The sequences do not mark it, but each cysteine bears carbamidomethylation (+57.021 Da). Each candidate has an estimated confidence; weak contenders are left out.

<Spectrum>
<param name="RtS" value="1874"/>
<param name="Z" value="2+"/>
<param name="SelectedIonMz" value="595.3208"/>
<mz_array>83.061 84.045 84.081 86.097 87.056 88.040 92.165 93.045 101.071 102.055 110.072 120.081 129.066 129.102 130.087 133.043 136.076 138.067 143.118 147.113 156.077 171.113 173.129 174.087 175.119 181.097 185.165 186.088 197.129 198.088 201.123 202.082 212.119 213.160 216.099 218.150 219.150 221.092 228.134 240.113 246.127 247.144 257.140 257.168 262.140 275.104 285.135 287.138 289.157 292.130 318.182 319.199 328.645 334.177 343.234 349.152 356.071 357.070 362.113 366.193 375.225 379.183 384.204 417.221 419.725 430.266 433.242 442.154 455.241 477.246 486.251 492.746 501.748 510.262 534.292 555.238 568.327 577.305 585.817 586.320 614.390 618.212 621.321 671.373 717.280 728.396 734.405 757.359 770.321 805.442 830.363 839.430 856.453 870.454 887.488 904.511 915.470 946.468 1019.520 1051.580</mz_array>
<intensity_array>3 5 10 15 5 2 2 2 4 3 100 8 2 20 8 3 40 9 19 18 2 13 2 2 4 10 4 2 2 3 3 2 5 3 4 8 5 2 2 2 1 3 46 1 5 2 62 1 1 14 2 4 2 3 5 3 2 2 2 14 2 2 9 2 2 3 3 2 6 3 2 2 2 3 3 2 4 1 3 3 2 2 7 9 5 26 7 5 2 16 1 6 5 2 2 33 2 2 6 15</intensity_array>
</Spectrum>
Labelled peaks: 147.113 = y1; 343.234 = y3; 430.266 = y4; 671.373 = y7; 728.396 = y8; 856.453 = y9; 1019.520 = y10; 510.262 = y10^2+; 171.113 = b2; 334.177 = b3; 129.102 = y1-H2O; 130.087 = y1-NH3; 839.430 = y9-NH3; 419.725 = y9-H2O^2+; 501.748 = y10-NH3^2+; 830.363 = b9-NH3; 143.118 = a2; 349.152 = int YQG; 84.045 = imm. Q-NH3; 84.081 = imm. K-NH3; 101.071 = imm. Q; 136.076 = imm. Y
Suggested sequence: AVYQGPGSSPVK (firm)
Theoretical neutral mass: 1188.6139 Da | Precursor mass error: +11.1 ppm | Matched intensity: 28% | Cleavages seen: 7 of 11 | Protein: Catechol O-methyltransferase (Comt, O88587) | Residues: 253-264 | Precursor neutral mass: 1188.627 Da
Another precursor seems to contribute: HFVALSTNTAK (2+, m/z 594.82): 218.150 = y2; 285.135 = b2; 319.199 = y3; 384.204 = b3; 433.242 = y4; 455.241 = b4; 534.292 = y5; 568.327 = b5; 621.321 = y6; 734.405 = y7; 805.442 = y8; 870.454 = b8; 904.511 = y9; 1051.580 = y10

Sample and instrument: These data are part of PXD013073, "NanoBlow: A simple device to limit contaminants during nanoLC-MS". The sample is from Mus musculus. Conditions of this sample: material: brain tryptic digest; dose: 100 ng peptide injected. Digestion protease: trypsin. Acquired on Q Exactive with HCD.